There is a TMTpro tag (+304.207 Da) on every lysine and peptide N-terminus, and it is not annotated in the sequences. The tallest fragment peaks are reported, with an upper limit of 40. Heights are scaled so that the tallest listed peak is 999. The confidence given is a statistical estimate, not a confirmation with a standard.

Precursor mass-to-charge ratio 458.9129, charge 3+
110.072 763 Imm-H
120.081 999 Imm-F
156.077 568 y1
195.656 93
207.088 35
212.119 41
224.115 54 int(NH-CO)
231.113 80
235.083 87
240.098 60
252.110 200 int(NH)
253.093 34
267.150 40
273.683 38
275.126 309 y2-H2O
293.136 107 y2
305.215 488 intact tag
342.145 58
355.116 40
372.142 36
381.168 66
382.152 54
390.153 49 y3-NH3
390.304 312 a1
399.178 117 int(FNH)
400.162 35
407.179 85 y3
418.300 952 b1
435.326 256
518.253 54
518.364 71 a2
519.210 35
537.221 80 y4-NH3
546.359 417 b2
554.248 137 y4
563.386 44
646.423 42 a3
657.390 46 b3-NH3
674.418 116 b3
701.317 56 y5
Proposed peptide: LQQFFNHH
P(correct): 0.99
Mods: only the fixed ones | Elemental formula: C58[13C]7H92N16[15N]2O15 | Calculated mass: 1373.7165 Da | Explained intensity: 83% | Bonds covered: 7 of 7 | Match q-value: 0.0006 | Order not shown by the fragments: none

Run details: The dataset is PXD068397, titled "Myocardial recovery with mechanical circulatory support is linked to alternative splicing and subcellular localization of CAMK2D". The material is from Homo sapiens. The digesting enzyme was trypsin. Mass spectrometer used: Q Exactive HF-X. The software merged each recognised isotope cluster into one peak at charge 1.